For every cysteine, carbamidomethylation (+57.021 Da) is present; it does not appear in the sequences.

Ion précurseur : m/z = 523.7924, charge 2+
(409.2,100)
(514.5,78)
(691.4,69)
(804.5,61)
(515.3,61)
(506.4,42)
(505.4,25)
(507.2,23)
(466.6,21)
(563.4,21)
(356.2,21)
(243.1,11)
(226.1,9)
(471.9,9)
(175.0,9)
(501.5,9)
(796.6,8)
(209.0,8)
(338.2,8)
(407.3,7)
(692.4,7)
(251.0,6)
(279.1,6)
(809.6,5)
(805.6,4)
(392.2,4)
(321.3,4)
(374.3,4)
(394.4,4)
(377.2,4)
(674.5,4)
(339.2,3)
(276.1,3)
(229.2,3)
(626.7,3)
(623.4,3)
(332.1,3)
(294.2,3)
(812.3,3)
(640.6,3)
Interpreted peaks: 175.0 (y1), 276.1 (y2), 407.3 (y3), 506.4 (y4), 563.4 (y5), 691.4 (y6), 804.5 (y7), 243.1 (b2), 356.2 (b3), 226.1 (b2-NH3), 338.2 (b3-H2O), 623.4 (b6-NH3), 514.5 (p-H2O 2+), 692.4 (y6 iso1), 805.6 (y7 iso1)
ID: NKIQGVMTR 0.99
Modified residues: none; Chemical formula: C43H79N15O13S; Calculated mass: 1045.5702 Da; Mass error: -0.0 ppm; Matched intensity: 52%; Bond coverage: 7 of 8; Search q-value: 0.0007; Protein: GTPase Era (era, A6QHB0); Residues: 43-51; Organism: Staphylococcus aureus; Observed mass: 1045.570 Da

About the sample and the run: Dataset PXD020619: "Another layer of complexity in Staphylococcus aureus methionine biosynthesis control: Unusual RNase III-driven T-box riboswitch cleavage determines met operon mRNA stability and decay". In terms of species, the sample is from Staphylococcus aureus subsp. aureus str. Newman. Recorded for this sample: strain: Newman; material: cells; medium: chemically defined medium without methionine; treatment: methionine addition after methionine deprivation; dose: 10 mM methionine. Cleaved with trypsin. Expect fragment mass errors of up to 0.5 m/z.